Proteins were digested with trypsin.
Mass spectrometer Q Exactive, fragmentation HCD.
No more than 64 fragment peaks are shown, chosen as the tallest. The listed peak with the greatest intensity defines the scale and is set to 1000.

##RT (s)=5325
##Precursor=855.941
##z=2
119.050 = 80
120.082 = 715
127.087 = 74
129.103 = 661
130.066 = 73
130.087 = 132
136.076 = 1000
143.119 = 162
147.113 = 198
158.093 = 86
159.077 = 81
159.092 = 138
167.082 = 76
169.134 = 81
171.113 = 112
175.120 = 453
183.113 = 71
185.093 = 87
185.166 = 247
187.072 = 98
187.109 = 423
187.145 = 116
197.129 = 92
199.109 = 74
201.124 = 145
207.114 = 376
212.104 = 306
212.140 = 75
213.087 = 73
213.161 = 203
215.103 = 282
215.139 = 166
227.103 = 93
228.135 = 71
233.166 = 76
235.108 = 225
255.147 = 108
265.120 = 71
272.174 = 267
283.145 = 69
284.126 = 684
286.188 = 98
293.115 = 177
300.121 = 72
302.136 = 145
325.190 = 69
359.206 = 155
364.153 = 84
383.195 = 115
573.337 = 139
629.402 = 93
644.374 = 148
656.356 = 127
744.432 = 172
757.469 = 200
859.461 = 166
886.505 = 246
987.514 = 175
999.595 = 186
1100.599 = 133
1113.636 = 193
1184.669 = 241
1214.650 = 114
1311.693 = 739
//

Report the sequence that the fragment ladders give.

Converting the precursor at m/z 855.941 (2+) to neutral mass gives 1709.867 Da.

y ladder from the C-terminus, baseline water + proton = 19.018:
y1 175.120: +156.102 = R
y2 272.174: +97.054 = P
y3 359.206: +87.032 = S
y5 573.337: +214.131 = a gap, perhaps L/I + T
y6 644.374: +71.037 = A
y7 757.469: +113.095 = L/I
y8 886.505: +129.036 = E
y9 999.595: +113.090 = L/I
y10 1113.636: +114.041 = N
y11 1184.669: +71.033 = A
From the last y ion to the intact peptide (MH+): 526.21 = a gap that this step does not resolve

What the steps support is [526.21]ANLELA[214.131]SPR; they leave the rest open. L = Leu or Ile.

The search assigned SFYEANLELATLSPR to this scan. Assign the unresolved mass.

526.21 Da is SFYE, whose residues add up to 526.206.
214.131 Da is TL, whose residues add up to 214.132.
Its calculated mass is 1709.862 Da, and the precursor gives 1709.867.

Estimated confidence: near certain, 99%
Annotation:
- 120.08: imm. F
- 136.08: imm. Y
- 158.09: y1-NH3+
- 175.12: y1+
- 207.11: a2+
- 235.11: b2+
- 255.15: y2-NH3+
- 272.17: y2+
- 359.21: y3+
- 364.15: internal-YEA
- 573.34: y5+
- 644.37: y6+
- 757.47: y7+
- 886.51: y8+
- 999.60: y9+
- 1113.64: y10+
- 1184.67: y11+